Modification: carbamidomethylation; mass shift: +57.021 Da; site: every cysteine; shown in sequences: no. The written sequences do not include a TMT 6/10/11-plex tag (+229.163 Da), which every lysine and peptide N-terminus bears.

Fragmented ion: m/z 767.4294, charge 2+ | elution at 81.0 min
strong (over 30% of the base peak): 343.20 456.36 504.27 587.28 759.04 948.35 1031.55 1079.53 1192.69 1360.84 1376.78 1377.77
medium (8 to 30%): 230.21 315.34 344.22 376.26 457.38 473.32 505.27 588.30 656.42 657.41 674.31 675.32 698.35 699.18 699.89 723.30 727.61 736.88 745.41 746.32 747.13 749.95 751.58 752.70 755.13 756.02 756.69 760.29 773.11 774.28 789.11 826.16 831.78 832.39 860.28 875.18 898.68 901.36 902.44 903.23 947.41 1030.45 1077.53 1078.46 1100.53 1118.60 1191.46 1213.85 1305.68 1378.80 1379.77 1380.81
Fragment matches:
504.27,y4
860.28,y7
947.41,y8
1078.46,y9
1191.46,y10
343.20,b1
456.36,b2
587.28,b3
674.31,b4
901.36,b6
1030.45,b7
656.42,b4-H2O
1100.53,b8-NH3
315.34,a1
745.41,a5
457.38,b2 isotope
505.27,y4 isotope
Top candidate: LLMSVQESLER
Estimated confidence: very high, 99%
Modifications: only the fixed ones | Theoretical neutral mass: 1532.8435 Da | Intensity explained: 26% | Cleavages seen: 6 of 10 | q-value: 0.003 | From protein: Glutamate dehydrogenase 1, mitochondrial (Glud1, P26443) | Protein positions: 466-476 | Protein's organism: Mus musculus | Measured neutral mass: 1532.844 Da | Specificity: one end was not made by the enzyme | Order not fixed by the main ion series: V5-Q6, S8-R11

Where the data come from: Source species: Mus musculus. Experimental condition: material: liver; strain: Collaborative Cross inbred strains (mixed); mixed: 10 Collaborative Cross mice of both sexes plus pooled reference channel. Protease for the digest: trypsin. Instrument: Orbitrap Fusion Lumos; fragmentation: CID. Expect fragment mass errors of up to 0.5 m/z.